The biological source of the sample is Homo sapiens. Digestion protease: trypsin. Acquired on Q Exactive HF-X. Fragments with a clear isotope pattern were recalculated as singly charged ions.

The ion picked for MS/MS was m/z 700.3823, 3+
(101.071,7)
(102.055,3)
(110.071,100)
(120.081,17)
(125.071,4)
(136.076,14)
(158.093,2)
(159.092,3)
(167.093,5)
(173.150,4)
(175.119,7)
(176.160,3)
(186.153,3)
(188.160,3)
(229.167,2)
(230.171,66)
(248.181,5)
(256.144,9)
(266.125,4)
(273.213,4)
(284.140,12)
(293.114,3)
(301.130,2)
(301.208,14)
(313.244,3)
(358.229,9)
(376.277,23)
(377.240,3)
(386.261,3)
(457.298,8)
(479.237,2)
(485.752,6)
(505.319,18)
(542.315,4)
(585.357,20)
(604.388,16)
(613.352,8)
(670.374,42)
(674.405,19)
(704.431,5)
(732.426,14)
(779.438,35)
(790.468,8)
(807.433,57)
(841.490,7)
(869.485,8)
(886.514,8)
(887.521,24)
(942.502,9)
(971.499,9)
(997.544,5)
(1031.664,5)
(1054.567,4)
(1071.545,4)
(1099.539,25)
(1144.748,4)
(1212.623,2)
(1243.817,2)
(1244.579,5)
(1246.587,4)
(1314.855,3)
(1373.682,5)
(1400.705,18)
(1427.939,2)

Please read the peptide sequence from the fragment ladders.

With a charge of 3+, the precursor at m/z 700.3823 amounts to 2098.125 Da as a neutral molecule.

y series, read from the C-terminus, beginning at water plus a proton (19.018):
y1 376.277: +357.259 = K(+229.16)
y2 505.319: +129.042 = E
y3 604.388: +99.069 = V
y4 790.468: +186.080 = W
y5 887.521: +97.053 = P
Intact peptide (MH+) less the final y ion: 1211.61 = a gap, left open

b fragments, read from the N-terminus, starting with one proton (1.007):
b1 301.208: +300.201 = A with the terminal +229.16
b(n) 542.315: +241.107 = a gap, left open
b(n) 613.352: +71.037 = A
b(n) 670.374: +57.022 = G
b(n) 807.433: +137.059 = H
b(n) 1099.539: +292.106 = maybe E + Y; order not shown
b(n) 1212.623: +113.084 = L/I

Together the steps give [+229.1629]-A[gap 241.107]AGH[gap 292.106]LPWVEK[+229.1629], with each open stretch written as its mass. Any L could be I.

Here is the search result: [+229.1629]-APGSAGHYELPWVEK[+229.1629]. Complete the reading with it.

- PGS: calculated 241.106, observed 241.107
- YE: calculated 292.106, observed 292.106
Peptide mass: 2098.125 Da (calculated).

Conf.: almost certain
Annotation: 102.06 [immonium E] | 110.07 [immonium H] | 136.08 [immonium Y] | 159.09 [immonium W] | 230.17 [intact tag] | 256.14 [int PW-CO] | 266.13 [int AGH] | 273.21 [a1] | 284.14 [int PW] | 293.11 [int YE] | 301.13 [int HY] | 301.21 [b1] | 376.28 [y1] | 485.75 [b8 2+] | 505.32 [y2] | 542.32 [b4] | 585.36 [a5] | 604.39 [y3] | 613.35 [b5] | 670.37 [b6] | 779.44 [a7] | 790.47 [y4] | 807.43 [b7] | 887.52 [y5] | 1071.55 [a9] | 1099.54 [b9] | 1212.62 [b10]